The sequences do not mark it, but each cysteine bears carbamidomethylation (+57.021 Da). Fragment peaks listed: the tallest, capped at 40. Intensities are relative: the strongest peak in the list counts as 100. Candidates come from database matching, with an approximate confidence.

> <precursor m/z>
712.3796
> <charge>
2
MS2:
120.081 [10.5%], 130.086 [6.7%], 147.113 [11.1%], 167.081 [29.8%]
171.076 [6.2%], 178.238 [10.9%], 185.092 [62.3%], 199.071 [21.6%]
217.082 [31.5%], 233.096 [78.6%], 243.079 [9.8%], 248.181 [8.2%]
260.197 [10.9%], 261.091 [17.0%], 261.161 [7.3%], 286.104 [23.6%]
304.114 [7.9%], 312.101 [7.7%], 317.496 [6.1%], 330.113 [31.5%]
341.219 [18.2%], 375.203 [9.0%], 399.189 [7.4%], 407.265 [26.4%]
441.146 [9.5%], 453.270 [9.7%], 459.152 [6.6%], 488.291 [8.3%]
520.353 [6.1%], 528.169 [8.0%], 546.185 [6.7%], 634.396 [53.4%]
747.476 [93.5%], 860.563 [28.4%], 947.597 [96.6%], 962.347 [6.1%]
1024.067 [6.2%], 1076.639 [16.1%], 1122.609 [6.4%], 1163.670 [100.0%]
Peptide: EMSESLINLFIK
Probability: 99%
Formula: C64H106N14O20S
Mass error: +1.3 ppm
Matched intensity: 80%
Backbone bonds with an ion: 10 of 11
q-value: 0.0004
Protein match: Esterase AGAP003155 (LOC113493412, A0A7E5VFW8)
Location: 190-201
Protein's organism: Trichoplusia ni
Neutral mass: 1422.745 Da
Stretches of unproven order: E1-M2
Peak assignments: imm(F) = 120.081, y1-NH3 = 130.086, y1 = 147.113, int SE-H2O = 199.071, int SE = 217.082, a2 = 233.096, b2-H2O = 243.079, y2 = 260.197, b2 = 261.091, int LF = 261.161, int SES-H2O = 286.104, int SES = 304.114, b3-H2O = 330.113, int LIN = 341.219, int NLF = 375.203, y3 = 407.265, b4-H2O = 459.152, int INLF = 488.291, y4 = 520.353, b5-H2O = 546.185, y5 = 634.396, y6 = 747.476, y7 = 860.563, y8 = 947.597, y9 = 1076.639, y10 = 1163.670

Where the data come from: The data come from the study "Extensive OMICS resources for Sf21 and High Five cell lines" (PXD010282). The study's record names Spodoptera frugiperda and Trichoplusia ni. The sample: strain: High Five; material: cells; extract: tryptic peptides, high pH reversed-phase prefractionated; method: MaxQuant Andromeda peak list, HCD FTMS. Cleaved with trypsin. These are deconvoluted peaks, so an ion of higher charge, the precursor included, can appear at its 1+ m/z.